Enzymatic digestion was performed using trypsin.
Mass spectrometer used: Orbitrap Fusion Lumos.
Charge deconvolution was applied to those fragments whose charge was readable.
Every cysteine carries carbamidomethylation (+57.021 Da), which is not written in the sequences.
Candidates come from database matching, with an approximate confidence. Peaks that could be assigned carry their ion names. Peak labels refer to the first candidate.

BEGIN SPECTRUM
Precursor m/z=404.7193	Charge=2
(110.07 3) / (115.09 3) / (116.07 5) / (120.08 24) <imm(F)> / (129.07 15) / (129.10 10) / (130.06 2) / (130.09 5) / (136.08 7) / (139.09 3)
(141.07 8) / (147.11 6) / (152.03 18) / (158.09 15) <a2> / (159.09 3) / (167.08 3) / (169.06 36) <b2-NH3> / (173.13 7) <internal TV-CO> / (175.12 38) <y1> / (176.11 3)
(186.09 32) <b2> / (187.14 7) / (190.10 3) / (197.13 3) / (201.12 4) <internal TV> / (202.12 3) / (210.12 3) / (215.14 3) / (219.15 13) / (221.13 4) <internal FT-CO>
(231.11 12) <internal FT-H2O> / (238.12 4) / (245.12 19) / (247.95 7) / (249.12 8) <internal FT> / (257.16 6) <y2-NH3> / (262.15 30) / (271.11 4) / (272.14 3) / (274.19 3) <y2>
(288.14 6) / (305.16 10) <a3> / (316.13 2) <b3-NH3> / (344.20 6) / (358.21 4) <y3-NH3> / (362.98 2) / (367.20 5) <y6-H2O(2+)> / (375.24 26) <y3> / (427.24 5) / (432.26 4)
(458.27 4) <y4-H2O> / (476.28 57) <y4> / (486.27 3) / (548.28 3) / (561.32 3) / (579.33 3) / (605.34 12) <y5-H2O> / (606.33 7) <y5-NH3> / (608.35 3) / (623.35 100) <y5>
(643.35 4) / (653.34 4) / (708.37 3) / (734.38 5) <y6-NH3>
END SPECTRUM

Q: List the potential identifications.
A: GQFTTVR (very strong)

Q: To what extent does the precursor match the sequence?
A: Expected m/z 404.7192; deviation +0.2 ppm.

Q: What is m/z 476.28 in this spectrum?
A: That's y4 at m/z 476.28, in other words the last 4 residues (TTVR), charge 1+.